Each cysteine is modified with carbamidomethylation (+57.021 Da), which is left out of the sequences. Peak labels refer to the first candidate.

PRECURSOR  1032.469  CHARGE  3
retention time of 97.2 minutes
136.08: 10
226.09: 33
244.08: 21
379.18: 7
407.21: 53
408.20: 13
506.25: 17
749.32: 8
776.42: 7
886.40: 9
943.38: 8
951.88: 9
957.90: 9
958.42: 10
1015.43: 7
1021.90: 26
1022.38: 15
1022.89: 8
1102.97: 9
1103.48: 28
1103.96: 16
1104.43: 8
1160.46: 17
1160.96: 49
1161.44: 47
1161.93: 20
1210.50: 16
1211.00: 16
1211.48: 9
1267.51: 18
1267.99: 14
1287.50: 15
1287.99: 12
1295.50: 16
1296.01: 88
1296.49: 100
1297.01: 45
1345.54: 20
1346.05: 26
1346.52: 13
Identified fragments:
| m/z | ion |
|---|---|
| 136.08 | Y immonium |
| 226.09 | b2-H2O |
| 244.08 | b2 |
| 379.18 | a3 |
| 407.21 | b3 |
| 408.20 | b3 isotope |
| 506.25 | b4 |
| 749.32 | y7 |
| 776.42 | b7 |
| 886.40 | y8 |
| 957.90 | y17²⁺ |
| 1015.43 | y9-H2O |
| 1021.90 | y19²⁺ |
| 1103.48 | y20²⁺ |
| 1160.96 | y21²⁺ |
| 1210.50 | y22²⁺ |
| 1267.51 | y23²⁺ |
| 1296.01 | y24²⁺ |
| 1345.54 | y25²⁺ or b25-H2O²⁺ |
Putative peptide: (+43.01)-SIYVGNVDYGATAEELEAHFHGCGSVNR, probability 40%
Measured neutral mass: 3094.385 Da

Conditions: Organism: Homo sapiens. Protease for the digest: trypsin. Measured on Orbitrap Fusion Lumos (HCD). Fragments were measured at unit resolution, so match them within 0.5 m/z.